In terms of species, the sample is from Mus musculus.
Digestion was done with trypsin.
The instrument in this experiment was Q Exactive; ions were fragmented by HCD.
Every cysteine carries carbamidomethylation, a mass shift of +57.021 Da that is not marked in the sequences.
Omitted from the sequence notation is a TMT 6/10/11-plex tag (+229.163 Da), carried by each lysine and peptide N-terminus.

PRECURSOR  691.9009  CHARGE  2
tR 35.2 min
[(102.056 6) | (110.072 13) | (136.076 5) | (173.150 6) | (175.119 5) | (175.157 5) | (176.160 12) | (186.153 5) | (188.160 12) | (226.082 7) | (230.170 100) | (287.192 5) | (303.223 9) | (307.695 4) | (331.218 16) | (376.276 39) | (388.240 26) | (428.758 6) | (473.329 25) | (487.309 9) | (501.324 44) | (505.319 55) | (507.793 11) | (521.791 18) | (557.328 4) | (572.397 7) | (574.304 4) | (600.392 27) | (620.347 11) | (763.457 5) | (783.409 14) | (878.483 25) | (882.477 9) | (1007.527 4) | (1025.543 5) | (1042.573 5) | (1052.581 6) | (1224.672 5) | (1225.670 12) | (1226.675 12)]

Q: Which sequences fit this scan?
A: {"TGLVYDEK": "99%"}

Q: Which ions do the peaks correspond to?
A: 376.28 = y1, 505.32 = y2, 620.35 = y3, 783.41 = y4, 882.48 = y5, 1052.58 = y7, 331.22 = b1, 388.24 = b2, 501.32 = b3, 600.39 = b4, 763.46 = b5, 878.48 = b6, 1007.53 = b7, 487.31 = y2-H2O, 303.22 = a1, 473.33 = a3, 572.40 = a4, 102.06 = Imm-E, 136.08 = Imm-Y, 230.17 = cleaved tag